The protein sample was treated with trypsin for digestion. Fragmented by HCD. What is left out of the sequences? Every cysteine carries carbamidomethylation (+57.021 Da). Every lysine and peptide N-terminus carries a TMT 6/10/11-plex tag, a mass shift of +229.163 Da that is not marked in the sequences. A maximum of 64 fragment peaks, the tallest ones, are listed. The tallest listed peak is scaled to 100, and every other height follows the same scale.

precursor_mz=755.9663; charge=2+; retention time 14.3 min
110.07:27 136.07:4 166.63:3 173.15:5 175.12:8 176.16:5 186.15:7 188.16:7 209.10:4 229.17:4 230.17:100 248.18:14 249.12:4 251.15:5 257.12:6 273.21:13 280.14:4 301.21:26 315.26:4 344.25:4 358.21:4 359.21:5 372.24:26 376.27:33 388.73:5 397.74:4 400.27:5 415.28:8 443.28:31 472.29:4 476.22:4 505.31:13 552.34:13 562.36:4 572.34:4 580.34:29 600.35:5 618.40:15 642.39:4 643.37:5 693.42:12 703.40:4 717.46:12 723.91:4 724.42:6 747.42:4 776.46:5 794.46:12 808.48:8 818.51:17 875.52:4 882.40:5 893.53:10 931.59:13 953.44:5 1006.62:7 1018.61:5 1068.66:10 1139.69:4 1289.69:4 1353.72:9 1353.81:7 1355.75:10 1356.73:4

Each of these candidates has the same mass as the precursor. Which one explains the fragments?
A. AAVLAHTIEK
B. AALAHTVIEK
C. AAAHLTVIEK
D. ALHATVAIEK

(C)

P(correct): 0.99
Peak labels: whole tag 230.17; y1 376.27; b3 443.28; b4 580.34; imm H 110.07; b2 372.24; b1 301.21; y5 818.51; y3 618.40; a1 273.21; a4 552.34; y6 931.59; y2 505.31; b5 693.42; b6 794.46; y4 717.46; b7 893.53; y7 1068.66; a3 415.28; b8 1006.62; b6-H2O++ 388.73; int HL 251.15; b6-H2O 776.46; y8 1139.69; a2 344.25; int AAH 280.14; int AH 209.10; b7-H2O 875.52; b6++ 397.74